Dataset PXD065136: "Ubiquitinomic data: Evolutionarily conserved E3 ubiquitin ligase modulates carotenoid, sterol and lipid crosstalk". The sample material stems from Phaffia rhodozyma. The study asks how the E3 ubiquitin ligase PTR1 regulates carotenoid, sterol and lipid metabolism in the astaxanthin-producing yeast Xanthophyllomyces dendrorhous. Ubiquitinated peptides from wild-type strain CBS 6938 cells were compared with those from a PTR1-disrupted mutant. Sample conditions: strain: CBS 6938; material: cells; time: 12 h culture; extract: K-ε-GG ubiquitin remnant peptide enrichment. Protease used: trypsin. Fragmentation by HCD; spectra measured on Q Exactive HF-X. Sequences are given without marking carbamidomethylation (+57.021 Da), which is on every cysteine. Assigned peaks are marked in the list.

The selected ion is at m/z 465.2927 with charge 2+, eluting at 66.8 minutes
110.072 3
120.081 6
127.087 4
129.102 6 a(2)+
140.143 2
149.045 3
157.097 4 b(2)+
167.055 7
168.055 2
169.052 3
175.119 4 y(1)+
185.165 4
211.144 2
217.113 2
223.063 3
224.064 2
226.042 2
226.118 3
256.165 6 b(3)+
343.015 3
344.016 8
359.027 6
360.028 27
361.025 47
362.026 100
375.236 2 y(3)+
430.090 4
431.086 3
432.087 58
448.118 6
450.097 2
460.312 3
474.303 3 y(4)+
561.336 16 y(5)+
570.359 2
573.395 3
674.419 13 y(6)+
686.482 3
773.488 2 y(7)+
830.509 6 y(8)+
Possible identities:
1. VGVISVLSR (confidence 99%)
Chemical formula: C41H76N12O12
Calculated monoisotopic mass: 928.5706 Da
Precursor mass error: +0.3 ppm
Cleavages seen: 7 of 8
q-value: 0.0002
Protein: ER membrane protein complex subunit 1 (A0A0F7SGE8)
Residues the ladder does not order: L7-S8